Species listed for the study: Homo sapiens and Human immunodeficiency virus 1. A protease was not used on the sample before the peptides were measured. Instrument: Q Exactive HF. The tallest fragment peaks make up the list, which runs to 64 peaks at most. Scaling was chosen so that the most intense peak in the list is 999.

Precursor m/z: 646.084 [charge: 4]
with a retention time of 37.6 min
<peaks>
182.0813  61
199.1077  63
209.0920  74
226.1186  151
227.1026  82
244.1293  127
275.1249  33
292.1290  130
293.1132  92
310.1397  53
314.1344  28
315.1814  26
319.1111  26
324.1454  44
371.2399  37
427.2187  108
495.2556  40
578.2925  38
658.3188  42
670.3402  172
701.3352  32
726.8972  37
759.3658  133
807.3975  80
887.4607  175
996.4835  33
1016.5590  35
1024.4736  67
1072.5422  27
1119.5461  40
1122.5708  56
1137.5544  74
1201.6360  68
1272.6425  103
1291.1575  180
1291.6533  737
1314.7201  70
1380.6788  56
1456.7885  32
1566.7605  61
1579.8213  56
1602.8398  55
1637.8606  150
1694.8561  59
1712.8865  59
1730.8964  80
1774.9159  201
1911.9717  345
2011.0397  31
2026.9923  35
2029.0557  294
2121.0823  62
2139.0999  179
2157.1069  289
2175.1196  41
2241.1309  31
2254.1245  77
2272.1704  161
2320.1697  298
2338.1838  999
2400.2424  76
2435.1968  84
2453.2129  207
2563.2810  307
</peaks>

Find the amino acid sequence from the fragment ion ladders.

The precursor m/z of 646.084 at charge 4+ translates to a neutral mass of 2580.307 Da.

The y-ion series, read from the C-terminus, with a start of 19.018 (water plus a proton):
y1 182.0813: +163.0635 = Y
y2 310.1397: +128.0584 = Q
y4 495.2556: +185.1159 = a gap that fits G + K (order open)
y5 658.3188: +163.0632 = Y
y6 759.3658: +101.0470 = T
y7 887.4607: +128.0949 = K
y9 1201.6360: +314.1753 = a gap that fits K + W (order open)
y10 1314.7201: +113.0841 = L/I
y12 1637.8606: +323.1405 = a gap that fits H + W (order open)
y13 1774.9159: +137.0553 = H
y14 1911.9717: +137.0558 = H
y15 2026.9923: +115.0206 = D
y17 2241.1309: +214.1386 = a gap that fits L/I + T (order open)
y18 2338.1838: +97.0529 = P
y19 2453.2129: +115.0291 = D
Subtract the last y ion from the whole peptide (MH+): 128.10 = K

b ions read from the N-terminal end; the starting point is a proton (1.007):
b2 244.1293: +243.1220 = a gap that fits D + K, or R + S (order open)
b? 670.3402: +426.2109 = a gap that this step does not resolve
b? 807.3975: +137.0573 = H
b? 1380.6788: +573.2813 = a gap that this step does not resolve
b? 1566.7605: +186.0817 = W
b? 1694.8561: +128.0956 = K
b? 2272.1704: +577.3143 = a gap that this step does not resolve
b? 2400.2424: +128.0720 = Q
From the last b ion to the whole peptide (MH+, less water): 163.06 = Y

Partial sequence: KDP<214.1386>DHH<323.1405>LWKKTY<185.1159>QY. Any L could be I.

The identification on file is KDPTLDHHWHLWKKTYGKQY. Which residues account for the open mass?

214.1386: TL, 214.132 by calculation
323.1405: WH, 323.138 by calculation
185.1159: GK, 185.116 by calculation
Total: 2580.303 Da calculated, 2580.307 Da from the precursor.

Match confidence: confident
Fragment ions:
182.0813: y1
199.1077: int. PT
226.1186: b2-H2O
227.1026: b2-NH3
244.1293: b2
275.1249: int. HH
292.1290: y2-H2O
293.1132: y2-NH3
310.1397: y2
314.1344: int. DPT
315.1814: int. WK
324.1454: int. HW
427.2187: int. DPTL
495.2556: y4
658.3188: y5
670.3402: b6
701.3352: int. PTLDHH
759.3658: y6
807.3975: b7
887.4607: y7
1072.5422: b17²⁺
1201.6360: y9
1291.1575: prec²⁺
1314.7201: y10
1380.6788: b11
1566.7605: b12
1637.8606: y12
1694.8561: b13
1774.9159: y13
1911.9717: y14
2026.9923: y15
2241.1309: y17
2272.1704: b18
2320.1697: y18-H2O
2338.1838: y18
2400.2424: b19
2435.1968: y19-H2O
2453.2129: y19